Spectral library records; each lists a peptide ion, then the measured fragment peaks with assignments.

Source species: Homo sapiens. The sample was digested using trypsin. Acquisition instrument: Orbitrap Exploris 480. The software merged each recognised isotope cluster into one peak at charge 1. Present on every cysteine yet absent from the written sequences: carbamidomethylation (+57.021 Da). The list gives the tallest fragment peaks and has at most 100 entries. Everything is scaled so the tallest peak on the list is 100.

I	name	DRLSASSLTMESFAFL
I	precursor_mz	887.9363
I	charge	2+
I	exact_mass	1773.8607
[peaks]
[159.092,2] [171.114,2]
[173.129,2][internal LS-CO] [175.120,2]
[191.119,13][internal FA-CO] [199.073,2]
[199.109,2] [201.125,2][internal LS]
[205.101,2][internal TM-CO] [207.113,3][internal SF-CO]
[219.114,14][internal FA] [233.097,3][internal TM]
[233.166,2] [235.109,5][internal SF]
[261.091,6][internal ME] [279.172,47][y2]
[306.146,7][internal SFA] [330.112,6]
[346.140,3][internal ESF-H2O] [350.208,3][y3]
[362.140,3][internal TME] [364.152,2][internal ESF]
[366.181,2][internal FAF] [425.221,2]
[431.161,4] [435.193,3]
[449.177,2] [453.216,3][internal SFAF]
[472.255,3][b4] [500.238,2]
[514.272,3] [542.283,2]
[543.290,4][b5] [546.276,2]
[565.288,2] [582.280,2]
[608.292,2] [630.324,4][b6]
[649.275,2] [675.335,2]
[717.352,6][b7] [749.859,2]
[802.449,3][a8] [830.440,25][b8]
[844.423,2] [846.427,3]
[848.422,2] [870.437,3]
[895.457,2] [903.488,2][a9]
[913.477,21][b9-H2O] [931.489,43][b9]
[935.456,2] [999.497,4]
[1006.513,2] [1018.512,2]
[1033.538,5] [1035.526,2]
[1044.519,19][b10-H2O] [1062.530,25][b10]
[1064.523,2] [1104.571,2]
[1112.569,2] [1122.585,10]
[1146.555,6] [1146.579,2]
[1155.550,2] [1163.571,5][a11]
[1173.561,8][b11-H2O] [1191.572,52][b11]
[1218.613,2] [1232.594,3][y11]
[1235.668,3] [1242.582,11]
[1243.611,3] [1250.609,3][a12]
[1250.635,2] [1260.594,80][b12-H2O]
[1278.605,55][b12] [1294.609,3]
[1329.635,3] [1347.636,3]
[1366.655,2] [1371.646,4]
[1379.667,9] [1389.652,9]
[1397.678,14][a13] [1406.693,2]
[1407.664,20][b13-H2O] [1425.675,34][b13]
[1460.702,4] [1468.716,21][a14]
[1478.697,11][b14-H2O] [1478.712,4]
[1496.712,100][b14] [1643.779,5][b15]
[1703.854,2] [1757.895,3]
[2143.066,2] [2302.151,5]
Match confidence: 0.99